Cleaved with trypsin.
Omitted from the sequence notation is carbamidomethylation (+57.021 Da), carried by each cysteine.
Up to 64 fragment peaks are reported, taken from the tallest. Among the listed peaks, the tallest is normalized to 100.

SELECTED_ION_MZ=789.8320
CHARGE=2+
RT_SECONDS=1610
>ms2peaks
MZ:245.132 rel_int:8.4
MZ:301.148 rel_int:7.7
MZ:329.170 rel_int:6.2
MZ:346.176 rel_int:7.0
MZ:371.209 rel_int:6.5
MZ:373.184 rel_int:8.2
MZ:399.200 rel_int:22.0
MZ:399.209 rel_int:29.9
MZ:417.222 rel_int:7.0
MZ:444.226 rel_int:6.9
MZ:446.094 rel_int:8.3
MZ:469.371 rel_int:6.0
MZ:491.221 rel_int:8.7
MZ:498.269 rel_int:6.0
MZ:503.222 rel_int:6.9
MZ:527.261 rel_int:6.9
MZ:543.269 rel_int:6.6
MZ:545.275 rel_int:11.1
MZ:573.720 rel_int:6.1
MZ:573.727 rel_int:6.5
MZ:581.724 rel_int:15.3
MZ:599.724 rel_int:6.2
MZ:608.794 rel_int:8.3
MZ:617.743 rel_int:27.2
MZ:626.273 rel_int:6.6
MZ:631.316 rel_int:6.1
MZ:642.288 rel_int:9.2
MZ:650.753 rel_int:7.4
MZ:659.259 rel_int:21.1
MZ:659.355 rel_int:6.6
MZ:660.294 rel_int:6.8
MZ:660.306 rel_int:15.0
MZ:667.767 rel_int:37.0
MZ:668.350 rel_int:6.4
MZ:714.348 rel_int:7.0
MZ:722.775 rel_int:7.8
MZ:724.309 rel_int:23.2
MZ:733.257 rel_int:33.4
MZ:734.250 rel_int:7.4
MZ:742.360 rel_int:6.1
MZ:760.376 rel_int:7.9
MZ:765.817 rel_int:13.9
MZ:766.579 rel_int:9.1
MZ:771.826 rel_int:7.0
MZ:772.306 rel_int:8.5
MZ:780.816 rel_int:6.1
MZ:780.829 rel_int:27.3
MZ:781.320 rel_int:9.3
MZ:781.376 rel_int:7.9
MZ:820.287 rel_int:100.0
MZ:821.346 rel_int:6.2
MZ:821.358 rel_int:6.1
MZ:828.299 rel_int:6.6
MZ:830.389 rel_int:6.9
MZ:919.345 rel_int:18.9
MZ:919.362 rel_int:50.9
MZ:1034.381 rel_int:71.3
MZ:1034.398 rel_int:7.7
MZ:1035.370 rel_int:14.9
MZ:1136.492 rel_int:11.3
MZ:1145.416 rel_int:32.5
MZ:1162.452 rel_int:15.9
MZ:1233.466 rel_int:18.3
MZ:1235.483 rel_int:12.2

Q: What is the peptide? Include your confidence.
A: MLTAQDVSY(ph)DEAR (prob. 0.99)

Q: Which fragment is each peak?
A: {"733.257": "y(5)", "820.287": "y(6)", "919.362": "y(7)", "1034.381": "y(8)", "1162.452": "y(9)", "581.724": "y(9)^2", "1233.466": "y(10)", "667.767": "y(11)^2", "724.309": "y(12)^2", "245.132": "b(2)", "346.176": "b(3)", "417.222": "b(4)", "545.275": "b(5)", "660.306": "b(6)", "1145.416": "y(9)-17", "659.259": "y(11)-17^2", "399.209": "b(4)-18", "527.261": "b(5)-18", "642.288": "b(6)-18", "780.829": "prec-18^2", "781.320": "prec-17^2", "301.148": "internal-TAQ", "446.094": "internal-SY(ph)D"}

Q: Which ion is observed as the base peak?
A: mz=820.287; ion=y(6); description=the last 6 residues (SYDEAR), charge 1+

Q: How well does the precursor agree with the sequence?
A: +3.9 ppm, based on a calculated m/z of 789.8289.

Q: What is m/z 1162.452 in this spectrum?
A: m/z 1162.452, ion y(9), the last 9 residues (QDVSYDEAR), charge 1+.

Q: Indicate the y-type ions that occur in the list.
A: y5, y6, y7, y8, y9, y10, y11 and y12.